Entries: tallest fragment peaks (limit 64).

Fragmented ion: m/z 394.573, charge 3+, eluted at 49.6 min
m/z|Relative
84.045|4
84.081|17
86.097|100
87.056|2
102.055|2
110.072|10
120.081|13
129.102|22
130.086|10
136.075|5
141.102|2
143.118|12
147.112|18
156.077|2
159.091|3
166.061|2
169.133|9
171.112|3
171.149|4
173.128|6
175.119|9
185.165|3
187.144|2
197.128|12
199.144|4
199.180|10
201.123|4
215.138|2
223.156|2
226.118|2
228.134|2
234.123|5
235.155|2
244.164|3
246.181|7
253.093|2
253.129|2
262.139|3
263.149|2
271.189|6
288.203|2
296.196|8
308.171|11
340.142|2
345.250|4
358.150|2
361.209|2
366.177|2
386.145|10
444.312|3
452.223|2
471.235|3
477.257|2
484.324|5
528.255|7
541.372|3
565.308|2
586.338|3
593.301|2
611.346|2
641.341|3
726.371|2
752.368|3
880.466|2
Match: [+57.0215]-LHYGLPVVVK - 85%
Elemental formula: C57H92N14O13
Monoisotopic mass: 1180.6968 Da
Matched intensity: 70%
Protein match: Catenin beta-1 (CTNNB1, P35222)
Residues: 487-496
Measured neutral mass: 1180.697 Da
Fragment ions: 147.112: y1, 246.181: y2, 345.250: y3, 173.128: y3^2, 541.372: y5, 271.189: y5^2, 171.112: b1, 308.171: b2, 471.235: b3, 528.255: b4, 641.341: b5, 129.102: y1-H2O, 130.086: y1-NH3, 143.118: a1, 169.133: internal PV-CO, 171.149: internal VV-CO, 197.128: internal PV, 199.144: internal VV, 296.196: internal PVV, 358.150: internal HYG, 84.081: imm(K-NH3), 86.097: imm(L/I), 110.072: imm(H), 136.075: imm(Y)

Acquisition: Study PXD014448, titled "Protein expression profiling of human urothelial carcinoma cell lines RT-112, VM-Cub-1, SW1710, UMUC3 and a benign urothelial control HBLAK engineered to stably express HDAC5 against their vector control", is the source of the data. Sample origin: Homo sapiens. Sample conditions: strain: RT-112; material: cultured cells; genotype: HDAC5 overexpression (lentiviral); health: urothelial carcinoma; medium: DMEM GlutaMAX with 10% fetal calf serum. The digest was prepared with trypsin. The fragmentation method was HCD, and the measurements were made on Q Exactive.